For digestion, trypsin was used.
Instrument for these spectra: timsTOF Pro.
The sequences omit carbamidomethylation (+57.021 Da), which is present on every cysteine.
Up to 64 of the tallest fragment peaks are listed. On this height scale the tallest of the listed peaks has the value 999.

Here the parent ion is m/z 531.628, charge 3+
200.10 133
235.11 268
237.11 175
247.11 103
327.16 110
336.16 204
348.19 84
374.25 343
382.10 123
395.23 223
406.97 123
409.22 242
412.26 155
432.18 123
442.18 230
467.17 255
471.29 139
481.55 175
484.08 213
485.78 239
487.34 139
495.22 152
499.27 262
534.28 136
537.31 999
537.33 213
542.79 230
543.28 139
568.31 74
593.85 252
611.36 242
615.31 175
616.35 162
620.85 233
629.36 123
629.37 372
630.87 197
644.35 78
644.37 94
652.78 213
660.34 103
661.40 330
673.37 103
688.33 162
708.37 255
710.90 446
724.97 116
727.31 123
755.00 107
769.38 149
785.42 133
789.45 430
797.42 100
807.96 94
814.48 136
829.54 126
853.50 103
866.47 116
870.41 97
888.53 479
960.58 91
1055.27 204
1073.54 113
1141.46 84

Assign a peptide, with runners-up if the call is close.
#1 ATYAINAVQSSLAKR | confident

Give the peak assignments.
b3 at 336.16; YAI internal at 348.19; y3 at 374.25; y7^2+ at 395.23; y4 at 487.34; y10^2+ at 537.31; y11^2+ at 593.85; y12-NH3^2+ at 620.85; y12^2+ at 629.37; y6-NH3 at 644.37; y6 at 661.40; b7-NH3 at 688.33; y13^2+ at 710.90; y7 at 789.45; y8 at 888.53

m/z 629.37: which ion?
The peak at m/z 629.37 belongs to y12^2+, i.e. the last 12 residues (AINAVQSSLAKR), charge 2+.

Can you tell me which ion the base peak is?
mz=537.31; ion=y10^2+; description=the last 10 residues (NAVQSSLAKR), charge 2+

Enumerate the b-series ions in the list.
b3.

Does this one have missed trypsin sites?
The count is 1, after K14.